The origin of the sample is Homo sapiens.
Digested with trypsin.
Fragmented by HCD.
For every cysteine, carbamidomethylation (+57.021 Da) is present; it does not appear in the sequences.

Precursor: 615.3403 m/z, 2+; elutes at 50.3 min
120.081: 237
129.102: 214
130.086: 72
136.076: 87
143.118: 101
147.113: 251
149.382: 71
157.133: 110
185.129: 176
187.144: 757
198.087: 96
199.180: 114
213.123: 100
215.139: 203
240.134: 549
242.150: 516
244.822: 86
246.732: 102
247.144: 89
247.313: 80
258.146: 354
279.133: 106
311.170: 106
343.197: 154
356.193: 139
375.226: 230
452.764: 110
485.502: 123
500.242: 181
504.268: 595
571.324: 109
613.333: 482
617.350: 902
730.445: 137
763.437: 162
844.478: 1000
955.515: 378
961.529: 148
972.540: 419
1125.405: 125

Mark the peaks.
147.113 y1, 375.226 y3, 504.268 y4, 617.350 y5, 730.445 y6, 844.478 y7, 972.540 y8, 258.146 b2, 500.242 b4, 613.333 b5, 129.102 y1-H2O, 130.086 y1-NH3, 955.515 y8-NH3, 240.134 b2-H2O, 242.150 internal-LQ, 356.193 internal-LQN

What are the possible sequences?
[Carbamyl]-TLQNILEVEK
Estimated confidence: 99%

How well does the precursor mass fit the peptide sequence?
The mass error is -0.2 ppm, as the calculated m/z is 615.3404.